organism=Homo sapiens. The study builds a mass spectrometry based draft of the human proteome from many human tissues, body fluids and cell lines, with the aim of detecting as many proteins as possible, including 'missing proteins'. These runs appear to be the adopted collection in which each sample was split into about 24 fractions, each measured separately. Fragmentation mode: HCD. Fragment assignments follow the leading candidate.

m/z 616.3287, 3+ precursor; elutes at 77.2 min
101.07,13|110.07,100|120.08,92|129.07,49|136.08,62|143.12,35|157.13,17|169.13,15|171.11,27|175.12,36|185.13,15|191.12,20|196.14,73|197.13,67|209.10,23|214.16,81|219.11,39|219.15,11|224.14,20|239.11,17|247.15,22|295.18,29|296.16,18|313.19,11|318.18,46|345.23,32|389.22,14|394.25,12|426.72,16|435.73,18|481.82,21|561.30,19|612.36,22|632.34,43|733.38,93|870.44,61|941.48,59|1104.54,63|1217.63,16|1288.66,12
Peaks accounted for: {"175.12": "y1", "345.23": "y3", "561.30": "y5", "632.34": "y6", "733.38": "y7", "870.44": "y8", "435.73": "y8 2+", "941.48": "y9", "1104.54": "y10", "1217.63": "y11", "1288.66": "y12", "313.19": "b3", "426.72": "y8-H2O 2+", "224.14": "b2-H2O", "295.18": "b3-H2O", "296.16": "b3-NH3", "394.25": "b4-H2O", "612.36": "b6-H2O", "101.07": "a1", "214.16": "a2", "143.12": "int AV-CO", "157.13": "int IA-CO", "171.11": "int AV", "185.13": "int IA", "191.12": "int FA-CO", "209.10": "int AH", "219.11": "int FA", "219.15": "int VF-CO", "239.11": "int HT", "247.15": "int VF", "318.18": "int AVF", "389.22": "int AVFA", "110.07": "immonium H", "120.08": "immonium F", "136.08": "immonium Y"}
Peptide: QIAVFAIYAHTASEGLR
Probability correct: 99%
Formula: C84H131N23O24; Bond coverage: 11 of 16; Protein: Collagen alpha-1(XIV) chain (COL14A1, Q05707); Protein's organism: Homo sapiens; Measured neutral mass: 1845.964 Da; Residues the ladder does not order: Q1-A3, V4-F5, S13-E14, G15-L16